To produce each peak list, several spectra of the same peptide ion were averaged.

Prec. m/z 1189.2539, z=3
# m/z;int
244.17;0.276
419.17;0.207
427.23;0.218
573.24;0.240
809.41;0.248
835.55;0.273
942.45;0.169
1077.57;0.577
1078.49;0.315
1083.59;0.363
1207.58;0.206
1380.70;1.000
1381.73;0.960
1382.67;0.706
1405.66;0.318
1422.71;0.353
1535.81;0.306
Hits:
1) LVAYAEDTKGDEIYTVYVIDTESGEYVGQPLK (about even)
Identified fragments: {"1077.57": "y10", "1422.71": "y13", "1535.81": "y14", "1405.66": "b13", "835.55": "b15(2+)", "573.24": "b11-H2O(2+)", "419.17": "a4", "1078.49": "y10 13C"}

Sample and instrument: This one is from Zea mays. Which fragmentation method? HCD. Fragment masses are of low resolution, good to about 0.5 m/z.